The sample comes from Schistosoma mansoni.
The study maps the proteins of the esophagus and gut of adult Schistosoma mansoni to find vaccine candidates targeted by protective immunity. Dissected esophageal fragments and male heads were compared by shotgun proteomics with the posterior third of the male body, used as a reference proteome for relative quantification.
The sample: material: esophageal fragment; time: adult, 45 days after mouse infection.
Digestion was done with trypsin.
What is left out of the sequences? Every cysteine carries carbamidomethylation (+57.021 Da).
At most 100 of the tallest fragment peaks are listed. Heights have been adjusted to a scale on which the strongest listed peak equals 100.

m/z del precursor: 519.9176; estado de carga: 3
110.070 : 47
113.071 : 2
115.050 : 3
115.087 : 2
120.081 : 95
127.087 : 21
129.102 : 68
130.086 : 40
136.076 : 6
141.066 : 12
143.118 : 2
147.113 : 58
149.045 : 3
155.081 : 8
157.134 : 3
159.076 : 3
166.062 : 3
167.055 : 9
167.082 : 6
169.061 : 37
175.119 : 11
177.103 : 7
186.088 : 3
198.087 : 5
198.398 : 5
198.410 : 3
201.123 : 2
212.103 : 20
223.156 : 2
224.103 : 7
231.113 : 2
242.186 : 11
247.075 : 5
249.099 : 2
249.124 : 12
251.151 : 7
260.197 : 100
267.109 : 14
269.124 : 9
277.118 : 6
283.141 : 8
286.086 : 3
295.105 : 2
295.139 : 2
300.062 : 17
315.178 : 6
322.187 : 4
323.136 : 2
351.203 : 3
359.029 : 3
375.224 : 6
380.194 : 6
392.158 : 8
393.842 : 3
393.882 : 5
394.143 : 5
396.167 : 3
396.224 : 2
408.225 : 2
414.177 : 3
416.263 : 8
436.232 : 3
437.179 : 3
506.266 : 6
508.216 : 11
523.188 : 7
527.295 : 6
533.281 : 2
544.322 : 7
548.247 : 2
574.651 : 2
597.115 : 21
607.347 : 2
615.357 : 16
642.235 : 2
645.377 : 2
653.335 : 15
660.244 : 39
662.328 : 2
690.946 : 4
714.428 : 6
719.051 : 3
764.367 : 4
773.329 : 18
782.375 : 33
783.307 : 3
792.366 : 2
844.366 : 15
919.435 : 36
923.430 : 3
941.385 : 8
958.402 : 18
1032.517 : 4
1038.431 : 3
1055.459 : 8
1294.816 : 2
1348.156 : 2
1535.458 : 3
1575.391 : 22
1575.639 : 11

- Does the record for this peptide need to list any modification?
  The answer is no.

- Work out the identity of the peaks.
  260.197 y_2, 120.081 imm(F), 129.102 y_1-H2O, 147.113 y_1, 110.070 imm(H), 130.086 y_1-NH3, 169.061 b_2-H2O, 919.435 y_7, 782.375 y_6, 127.087 internal-GP-CO, 212.103 internal-PN, 653.335 y_5, 267.109 internal-HE, 249.124 internal-EF-CO, 242.186 y_2-H2O, 508.216 b_6-H2O, 269.124 internal-GPN, 283.141 internal-PNA, 155.081 internal-GP, 251.151 internal-LH, 523.188 internal-EFMD, 380.194 internal-LHE, 375.224 y_3, 277.118 internal-EF, 506.266 y_4, 394.143 internal-FMD, 247.075 internal-MD, 322.187 internal-ALH, 764.367 y_6-H2O, 1032.517 y_8, 396.167 internal-HEF-H2O, 186.088 internal-NA, 437.179 b_5-H2O, 414.177 internal-HEF, 436.232 internal-NALH, 115.050 internal-GG, 159.076 a_2, 396.224 internal-PNAL, 662.328 internal-PNALHE, 223.156 internal-LH-CO, 533.281 internal-PNALH, 249.099 internal-HE-H2O, 323.136 b_4-H2O

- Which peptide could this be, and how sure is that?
  #1 EGGPNALHEFMDIK | confident

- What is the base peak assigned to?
  Ion y_2 is the peak at m/z 260.197: the last 2 residues (IK), charge 1+.